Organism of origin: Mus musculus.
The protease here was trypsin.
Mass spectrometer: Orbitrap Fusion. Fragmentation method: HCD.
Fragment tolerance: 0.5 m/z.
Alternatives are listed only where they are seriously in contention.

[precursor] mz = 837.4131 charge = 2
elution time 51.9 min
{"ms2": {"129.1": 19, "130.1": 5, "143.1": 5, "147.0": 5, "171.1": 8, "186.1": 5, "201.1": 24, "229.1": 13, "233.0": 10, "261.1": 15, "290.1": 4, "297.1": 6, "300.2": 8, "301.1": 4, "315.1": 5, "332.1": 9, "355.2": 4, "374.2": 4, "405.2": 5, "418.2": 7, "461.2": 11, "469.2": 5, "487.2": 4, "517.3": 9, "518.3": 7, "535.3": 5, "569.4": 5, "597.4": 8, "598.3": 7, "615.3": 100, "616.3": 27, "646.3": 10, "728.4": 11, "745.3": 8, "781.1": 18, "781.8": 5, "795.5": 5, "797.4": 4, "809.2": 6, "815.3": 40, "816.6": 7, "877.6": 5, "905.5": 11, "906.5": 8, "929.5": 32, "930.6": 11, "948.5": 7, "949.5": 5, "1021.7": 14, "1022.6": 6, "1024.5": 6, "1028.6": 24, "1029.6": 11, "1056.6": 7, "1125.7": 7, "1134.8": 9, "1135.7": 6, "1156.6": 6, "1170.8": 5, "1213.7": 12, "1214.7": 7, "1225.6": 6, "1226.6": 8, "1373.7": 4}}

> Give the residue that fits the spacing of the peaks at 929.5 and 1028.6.
The match is valine (V): gap 99.1, residue mass 99.1.

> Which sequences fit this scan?
* DICEGQVNSLPGSINK - 0.99

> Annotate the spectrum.
147.0 = y1, 261.1 = y2, 374.2 = y3, 615.3 = y6, 728.4 = y7, 815.3 = y8, 929.5 = y9, 1028.6 = y10, 1213.7 = y12, 229.1 = b2, 332.1 = b3, 646.3 = b6, 745.3 = b7, 129.1 = y1-H2O, 597.4 = y6-H2O, 797.4 = y8-H2O, 315.1 = b3-NH3, 201.1 = a2, 461.2 = b4 or y4, 616.3 = y6 M+1, 930.6 = y9 M+1, 1029.6 = y10 M+1, 1214.7 = y12 M+1

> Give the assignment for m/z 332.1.
The annotation at m/z 332.1 is b3, which stands for the first 3 residues (DIC), charge 1+.

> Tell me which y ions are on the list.
y1, y2, y3, y6, y7, y8, y9, y10 and y12.

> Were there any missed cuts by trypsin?
Zero.